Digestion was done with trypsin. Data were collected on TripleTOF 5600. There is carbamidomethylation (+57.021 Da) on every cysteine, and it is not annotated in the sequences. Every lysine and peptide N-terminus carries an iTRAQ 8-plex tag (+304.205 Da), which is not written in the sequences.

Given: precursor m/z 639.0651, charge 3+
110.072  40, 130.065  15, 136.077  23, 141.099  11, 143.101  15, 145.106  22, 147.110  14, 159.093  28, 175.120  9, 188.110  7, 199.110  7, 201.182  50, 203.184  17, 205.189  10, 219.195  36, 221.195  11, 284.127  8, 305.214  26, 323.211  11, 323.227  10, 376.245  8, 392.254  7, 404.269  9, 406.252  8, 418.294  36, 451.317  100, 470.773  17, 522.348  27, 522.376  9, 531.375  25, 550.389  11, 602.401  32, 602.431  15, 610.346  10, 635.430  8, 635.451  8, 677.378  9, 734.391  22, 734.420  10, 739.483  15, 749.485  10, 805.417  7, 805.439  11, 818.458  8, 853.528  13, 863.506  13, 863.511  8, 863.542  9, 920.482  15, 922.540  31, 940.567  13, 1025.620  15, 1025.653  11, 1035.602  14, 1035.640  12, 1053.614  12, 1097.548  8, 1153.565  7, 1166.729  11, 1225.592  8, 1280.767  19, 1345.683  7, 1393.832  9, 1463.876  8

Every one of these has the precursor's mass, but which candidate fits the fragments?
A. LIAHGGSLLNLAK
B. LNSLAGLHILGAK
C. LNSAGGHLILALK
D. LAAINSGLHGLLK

It's A: LIAHGGSLLNLAK.

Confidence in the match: confident
Annotated peaks: Imm-H 110.072, intact tag 305.214, b1 418.294, y1 451.317, b7^2+ 470.773, y2 522.348, b2 531.375, y3 635.430, b4 739.483, y4 749.485, b6 853.528, b7-H2O 922.540, b7 940.567, b8-H2O 1035.640, b9 1166.729, b10 1280.767, b11 1393.832